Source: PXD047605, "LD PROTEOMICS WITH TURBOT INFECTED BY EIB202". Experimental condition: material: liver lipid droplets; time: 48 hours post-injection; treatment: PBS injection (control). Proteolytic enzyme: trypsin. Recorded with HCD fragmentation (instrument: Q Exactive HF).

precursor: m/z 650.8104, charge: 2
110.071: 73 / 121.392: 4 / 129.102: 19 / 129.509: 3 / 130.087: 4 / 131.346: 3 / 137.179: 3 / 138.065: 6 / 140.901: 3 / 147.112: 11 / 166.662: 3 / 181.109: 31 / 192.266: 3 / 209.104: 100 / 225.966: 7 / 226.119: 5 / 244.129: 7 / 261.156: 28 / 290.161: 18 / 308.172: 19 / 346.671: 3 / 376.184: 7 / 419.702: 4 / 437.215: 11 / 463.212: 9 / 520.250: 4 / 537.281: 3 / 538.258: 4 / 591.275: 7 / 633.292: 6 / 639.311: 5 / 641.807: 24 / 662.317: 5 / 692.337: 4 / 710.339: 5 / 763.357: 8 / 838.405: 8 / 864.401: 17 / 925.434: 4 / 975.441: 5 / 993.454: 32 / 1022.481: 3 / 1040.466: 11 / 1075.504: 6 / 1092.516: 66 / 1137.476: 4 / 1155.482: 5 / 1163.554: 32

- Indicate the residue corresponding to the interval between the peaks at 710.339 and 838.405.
  It works out to 128.066, which fits glutamine (Q) (residue mass 128.059).

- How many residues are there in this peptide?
  A total of 12 residues.

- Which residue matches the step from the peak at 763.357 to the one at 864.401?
  For a gap of 101.044, the match is threonine (T), with residue mass 101.048.

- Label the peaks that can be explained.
  110.071 [imm H]; 129.102 [y1-H2O+]; 130.087 [y1-NH3+]; 147.112 [y1+]; 181.109 [a2+]; 209.104 [b2+]; 244.129 [y2-NH3+]; 261.156 [y2+]; 290.161 [b3-H2O+]; 308.172 [b3+]; 346.671 [b7-H2O++]; 376.184 [y3+]; 419.702 [b8++]; 437.215 [b4+]; 463.212 [y4+]; 520.250 [b5-H2O+]; 538.258 [b5+]; 591.275 [y5+]; 639.311 [b6+]; 641.807 [prec-H2O++]; 662.317 [y6+]; 692.337 [b7-H2O+]; 710.339 [b7+]; 763.357 [y7+]; 838.405 [b8+]; 864.401 [y8+]; 925.434 [b9+]; 975.441 [y9-H2O+]; 993.454 [y9+]; 1040.466 [b10+]; 1075.504 [y10-NH3+]; 1092.516 [y10+]; 1137.476 [b11-NH3+]; 1163.554 [y11+]

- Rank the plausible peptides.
  HAVETTAQSDNK (99%)